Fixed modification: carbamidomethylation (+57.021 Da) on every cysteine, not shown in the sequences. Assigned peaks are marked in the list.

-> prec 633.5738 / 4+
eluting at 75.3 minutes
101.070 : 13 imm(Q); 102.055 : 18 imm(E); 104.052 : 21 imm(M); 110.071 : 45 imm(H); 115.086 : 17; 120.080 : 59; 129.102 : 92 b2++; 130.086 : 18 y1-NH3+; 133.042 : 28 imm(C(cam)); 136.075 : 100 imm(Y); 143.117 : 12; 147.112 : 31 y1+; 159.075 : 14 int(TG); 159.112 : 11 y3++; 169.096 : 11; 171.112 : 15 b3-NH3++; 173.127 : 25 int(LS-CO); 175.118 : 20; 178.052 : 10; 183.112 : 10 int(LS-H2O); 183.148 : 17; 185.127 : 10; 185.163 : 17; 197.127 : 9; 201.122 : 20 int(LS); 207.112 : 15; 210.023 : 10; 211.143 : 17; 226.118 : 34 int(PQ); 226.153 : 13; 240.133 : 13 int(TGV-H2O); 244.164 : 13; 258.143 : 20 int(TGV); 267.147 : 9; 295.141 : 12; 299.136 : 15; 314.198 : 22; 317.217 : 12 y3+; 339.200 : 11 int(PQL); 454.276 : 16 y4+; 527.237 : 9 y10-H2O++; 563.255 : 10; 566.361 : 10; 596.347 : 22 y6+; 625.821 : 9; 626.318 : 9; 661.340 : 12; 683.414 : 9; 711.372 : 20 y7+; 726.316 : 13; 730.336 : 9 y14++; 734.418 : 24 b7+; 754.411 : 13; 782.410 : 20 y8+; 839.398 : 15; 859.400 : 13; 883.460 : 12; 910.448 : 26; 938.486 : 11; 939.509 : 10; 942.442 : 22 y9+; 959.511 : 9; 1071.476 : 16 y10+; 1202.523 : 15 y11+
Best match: KKTGVGYPQLSAVMECADAAHGLK [99%]
Precursor mass error: -0.4 ppm
Backbone bonds with an ion: 12 of 23
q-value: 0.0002
Source protein: GMP reductase 2 (Gmpr2, Q99L27)
Position in protein: 190-213
Observed mass: 2530.266 Da

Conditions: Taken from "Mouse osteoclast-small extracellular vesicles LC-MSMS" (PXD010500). Origin (species): Mus musculus. Proteomic profiling of small extracellular vesicles secreted by maturing osteoclasts differentiated from the mouse RAW264.7 cell line with RANKL and M-CSF. A single run of the vesicle fraction was analyzed to catalogue vesicle proteins. Sample details: strain: RAW264.7; material: small extracellular vesicles from maturing osteoclasts; treatment: RANKL 100 ng/mL and M-CSF 10 ng/mL; medium: alpha-MEM with 10% FBS; extract: 100,000 g pellet, tryptic digest. Protease used: trypsin. Note that the instrument was Q Exactive.